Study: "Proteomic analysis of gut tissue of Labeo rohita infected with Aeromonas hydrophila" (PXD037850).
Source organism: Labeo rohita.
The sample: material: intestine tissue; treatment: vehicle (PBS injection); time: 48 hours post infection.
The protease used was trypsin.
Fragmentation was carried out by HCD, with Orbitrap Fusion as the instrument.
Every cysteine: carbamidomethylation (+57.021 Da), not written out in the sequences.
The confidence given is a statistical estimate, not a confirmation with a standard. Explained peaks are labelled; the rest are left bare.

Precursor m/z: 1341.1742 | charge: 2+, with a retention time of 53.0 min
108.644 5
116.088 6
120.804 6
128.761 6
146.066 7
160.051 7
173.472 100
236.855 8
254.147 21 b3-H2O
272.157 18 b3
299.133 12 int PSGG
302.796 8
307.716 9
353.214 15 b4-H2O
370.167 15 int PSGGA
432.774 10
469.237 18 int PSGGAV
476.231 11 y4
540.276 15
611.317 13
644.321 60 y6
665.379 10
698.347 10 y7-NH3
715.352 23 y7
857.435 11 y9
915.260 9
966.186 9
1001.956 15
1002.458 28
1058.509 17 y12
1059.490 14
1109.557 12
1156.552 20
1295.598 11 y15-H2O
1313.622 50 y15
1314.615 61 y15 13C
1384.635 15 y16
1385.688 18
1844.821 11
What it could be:
* LASVPSGGAVAASSAAAPSAGGSAAAPAAEEK, probability 0.60
* something unlisted, probability 0.40